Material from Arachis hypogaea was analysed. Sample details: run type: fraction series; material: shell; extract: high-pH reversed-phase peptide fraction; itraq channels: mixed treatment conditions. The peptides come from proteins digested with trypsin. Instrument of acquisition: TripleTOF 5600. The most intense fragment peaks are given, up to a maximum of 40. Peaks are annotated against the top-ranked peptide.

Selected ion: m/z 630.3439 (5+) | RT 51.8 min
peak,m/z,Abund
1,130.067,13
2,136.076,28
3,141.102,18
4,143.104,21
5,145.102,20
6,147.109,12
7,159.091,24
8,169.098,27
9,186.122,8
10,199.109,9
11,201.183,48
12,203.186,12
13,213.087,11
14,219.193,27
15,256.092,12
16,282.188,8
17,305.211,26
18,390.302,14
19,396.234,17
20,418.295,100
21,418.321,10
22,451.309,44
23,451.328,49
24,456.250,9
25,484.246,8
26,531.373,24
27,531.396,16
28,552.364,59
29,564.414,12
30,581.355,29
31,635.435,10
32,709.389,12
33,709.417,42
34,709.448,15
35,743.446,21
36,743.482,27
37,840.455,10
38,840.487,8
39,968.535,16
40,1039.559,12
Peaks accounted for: Y immonium = 136.076, tag ion = 305.211, a1 = 390.302, b1 = 418.295, y2 = 552.364, b2 = 581.355, b3 = 709.417, b4 = 840.455, b6 = 1039.559
Ranking:
1) (+304.21)-LYQMQAN(+0.98)GTLLFPAIN(+0.98)VNDSVTK(+304.21) - 35%
2) (+304.21)-LYQMQAN(+0.98)GTLLFPAINVNDSVTK(+304.21) isolated at M+1 - 20%
3) (+304.21)-LYQMQAN(+0.98)GTLLFPAINVN(+0.98)DSVTK(+304.21) - 20%